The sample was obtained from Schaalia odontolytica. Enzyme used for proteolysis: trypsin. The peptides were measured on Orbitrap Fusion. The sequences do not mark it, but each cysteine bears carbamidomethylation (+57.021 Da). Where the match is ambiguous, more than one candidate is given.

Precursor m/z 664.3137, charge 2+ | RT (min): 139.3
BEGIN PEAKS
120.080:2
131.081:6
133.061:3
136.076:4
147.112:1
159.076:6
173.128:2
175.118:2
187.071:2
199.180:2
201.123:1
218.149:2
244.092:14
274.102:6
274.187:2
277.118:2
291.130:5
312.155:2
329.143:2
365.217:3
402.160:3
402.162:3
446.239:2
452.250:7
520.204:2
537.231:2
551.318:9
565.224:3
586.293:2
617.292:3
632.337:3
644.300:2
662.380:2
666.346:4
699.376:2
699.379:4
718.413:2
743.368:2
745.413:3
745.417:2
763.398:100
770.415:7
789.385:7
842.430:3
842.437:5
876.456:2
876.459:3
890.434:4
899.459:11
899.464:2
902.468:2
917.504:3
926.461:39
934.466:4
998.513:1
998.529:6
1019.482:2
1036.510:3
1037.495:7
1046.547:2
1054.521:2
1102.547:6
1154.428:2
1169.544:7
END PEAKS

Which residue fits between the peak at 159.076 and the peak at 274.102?
Observed 115.026, residue mass 115.027, matched to aspartate (D).

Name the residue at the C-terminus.
K (lysine).

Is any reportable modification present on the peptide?
No reportable modification.

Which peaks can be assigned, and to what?
y1 147.112
y2 218.149
y3 365.217
y4 452.250
y5 551.318
y6 666.346
y7 763.398
y8 926.461
y9 1054.521
y10 1169.544
b2 159.076
b3 274.102
b4 402.162
b5 565.224
y2-NH3 201.123
y9-H2O 1036.510
y9-NH3 1037.495
a2 131.081
a5 537.231
internal-AD 187.071
internal-DQ 244.092
internal-PDV 312.155
internal-PDVSFA 617.292
imm(F) 120.080
imm(Y) 136.076

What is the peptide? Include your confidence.
1. SADQYPDVSFAK, probability 0.99

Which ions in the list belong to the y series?
y1, y2, y3, y4, y5, y6, y7, y8, y9 and y10.

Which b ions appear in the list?
b2, b3, b4 and b5.

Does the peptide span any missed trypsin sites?
Count: 0.

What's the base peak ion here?
m/z 763.398 is identified as y7, representing the last 7 residues (PDVSFAK), charge 1+.